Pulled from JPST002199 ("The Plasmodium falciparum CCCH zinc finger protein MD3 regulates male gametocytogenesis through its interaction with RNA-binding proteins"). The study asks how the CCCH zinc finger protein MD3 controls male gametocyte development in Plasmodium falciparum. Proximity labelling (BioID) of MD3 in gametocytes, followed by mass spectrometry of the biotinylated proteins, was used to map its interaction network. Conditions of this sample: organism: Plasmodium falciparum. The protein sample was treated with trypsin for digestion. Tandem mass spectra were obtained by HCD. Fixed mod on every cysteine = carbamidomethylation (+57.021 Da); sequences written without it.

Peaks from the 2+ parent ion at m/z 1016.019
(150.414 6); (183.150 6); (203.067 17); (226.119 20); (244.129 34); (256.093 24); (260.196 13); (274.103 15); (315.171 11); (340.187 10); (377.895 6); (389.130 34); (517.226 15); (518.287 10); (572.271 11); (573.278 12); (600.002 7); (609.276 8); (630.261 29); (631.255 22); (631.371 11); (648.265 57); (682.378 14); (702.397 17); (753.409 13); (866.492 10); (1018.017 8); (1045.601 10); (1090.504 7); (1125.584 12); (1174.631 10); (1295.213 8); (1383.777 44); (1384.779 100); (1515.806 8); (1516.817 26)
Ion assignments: {"260.196": "y_2", "518.287": "y_4", "631.371": "y_5", "702.397": "y_6", "1383.777": "y_12", "203.067": "b_2", "274.103": "b_3", "389.130": "b_4", "517.226": "b_5", "648.265": "b_6", "256.093": "b_3-H2O", "630.261": "b_6-H2O", "244.129": "int. DK", "340.187": "int. PLE", "682.378": "int. PLETQL"}
Peptide matches:
1. DSADKMPLETQLAIEEIK [medium]
2. DSADKMPLETQLALEEIK [very low]
Mass alone cannot separate the I and L versions.